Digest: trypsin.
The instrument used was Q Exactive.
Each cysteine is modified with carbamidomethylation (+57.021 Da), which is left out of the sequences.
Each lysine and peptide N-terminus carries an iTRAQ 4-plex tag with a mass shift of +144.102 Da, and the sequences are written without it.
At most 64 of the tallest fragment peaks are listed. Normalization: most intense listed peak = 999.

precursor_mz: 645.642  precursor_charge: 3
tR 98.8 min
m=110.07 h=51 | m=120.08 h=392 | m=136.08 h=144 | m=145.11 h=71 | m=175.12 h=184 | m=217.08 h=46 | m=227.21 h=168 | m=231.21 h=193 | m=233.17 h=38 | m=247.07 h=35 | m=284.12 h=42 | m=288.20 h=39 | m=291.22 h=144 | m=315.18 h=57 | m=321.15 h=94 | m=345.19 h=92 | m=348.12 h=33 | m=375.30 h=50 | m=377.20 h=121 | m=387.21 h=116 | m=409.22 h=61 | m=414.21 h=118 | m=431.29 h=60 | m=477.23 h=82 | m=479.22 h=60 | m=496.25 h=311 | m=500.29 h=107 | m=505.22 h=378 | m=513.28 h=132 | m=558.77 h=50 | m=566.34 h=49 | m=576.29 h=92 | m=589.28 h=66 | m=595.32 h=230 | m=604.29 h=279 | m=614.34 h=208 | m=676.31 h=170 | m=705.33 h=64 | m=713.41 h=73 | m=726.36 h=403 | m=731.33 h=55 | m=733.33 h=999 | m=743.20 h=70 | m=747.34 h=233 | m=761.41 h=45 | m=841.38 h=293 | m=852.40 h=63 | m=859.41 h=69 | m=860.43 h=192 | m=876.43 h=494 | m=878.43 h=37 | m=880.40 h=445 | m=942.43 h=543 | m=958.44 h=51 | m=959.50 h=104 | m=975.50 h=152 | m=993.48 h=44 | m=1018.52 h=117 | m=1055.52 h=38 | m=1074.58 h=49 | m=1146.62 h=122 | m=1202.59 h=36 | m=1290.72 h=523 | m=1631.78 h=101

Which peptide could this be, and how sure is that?
AECVEFITDMVSAYR - confident

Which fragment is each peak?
[(120.08, "imm F"), (136.08, "imm Y"), (145.11, "cleaved tag"), (175.12, "y(1)"), (217.08, "TD internal"), (247.07, "DM internal"), (321.15, "y(2)-17"), (345.19, "b(2)"), (348.12, "TDM internal"), (409.22, "y(3)"), (477.23, "a(3)"), (479.22, "y(4)-17"), (496.25, "y(4)"), (505.22, "b(3)"), (576.29, "a(4)"), (595.32, "y(5)"), (604.29, "b(4)"), (705.33, "a(5)"), (726.36, "y(6)"), (733.33, "b(5)"), (841.38, "y(7)"), (880.40, "b(6)"), (942.43, "y(8)"), (993.48, "b(7)"), (1055.52, "y(9)"), (1202.59, "y(10)")]
Likely interfering peptide: AGNLNFDVVIASPDAMR (3+), giving y(3) 377.20, b(3) 387.21, b(4) 500.29, y(5) 589.28, b(5) 614.34, y(6) 676.31, y(7) 747.34, b(6) 761.41, y(8) 860.43, b(7) 876.43, y(9) 959.50, b(8) 975.50, b(9) 1074.58